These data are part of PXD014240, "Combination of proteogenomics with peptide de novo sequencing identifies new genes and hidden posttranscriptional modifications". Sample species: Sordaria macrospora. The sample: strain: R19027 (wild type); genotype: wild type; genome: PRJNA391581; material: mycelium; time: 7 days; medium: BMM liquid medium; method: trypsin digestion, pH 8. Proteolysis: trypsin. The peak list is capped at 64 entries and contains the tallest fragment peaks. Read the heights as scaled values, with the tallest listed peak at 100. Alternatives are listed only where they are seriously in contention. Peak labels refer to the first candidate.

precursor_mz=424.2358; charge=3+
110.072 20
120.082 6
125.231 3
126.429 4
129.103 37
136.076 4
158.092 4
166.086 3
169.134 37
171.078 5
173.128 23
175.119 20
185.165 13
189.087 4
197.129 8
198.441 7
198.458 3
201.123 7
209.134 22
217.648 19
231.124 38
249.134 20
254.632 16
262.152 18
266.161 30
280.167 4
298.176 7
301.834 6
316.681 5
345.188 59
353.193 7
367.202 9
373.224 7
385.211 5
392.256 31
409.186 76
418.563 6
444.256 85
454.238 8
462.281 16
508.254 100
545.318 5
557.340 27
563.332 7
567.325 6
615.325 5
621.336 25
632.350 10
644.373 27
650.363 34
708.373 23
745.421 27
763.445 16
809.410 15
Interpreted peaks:
175.12: y1
262.15: y2
409.19: y3
508.25: y4
254.63: y4²⁺
621.34: y5
708.37: y6
809.41: y7
266.16: b2
462.28: b4
563.33: b5
650.36: b6
763.45: b7
158.09: y1-NH3
345.19: y3-CH4SO
444.26: y4-CH4SO
557.34: y5-CH4SO
644.37: y6-CH4SO
745.42: y7-CH4SO
249.13: b2-NH3
545.32: b5-H2O
632.35: b6-H2O
316.68: b6-H2O²⁺
373.22: b7-H2O²⁺
418.56: precursor-NH3³⁺
169.13: internal PV-CO
173.13: internal VT-CO
189.09: internal TS
197.13: internal PV
201.12: internal VT
280.17: internal PVT-H2O
298.18: internal PVT
110.07: imm. H
First choice: KHPVTSLVM[Oxidation]SR (0.99)
Chemical formula: C54H95N17O16S
Precursor mass error: -0.6 ppm
Matched intensity: 77%
Cleavages seen: 8 of 10
Protein's organism: Sordaria macrospora
Precursor neutral mass: 1269.686 Da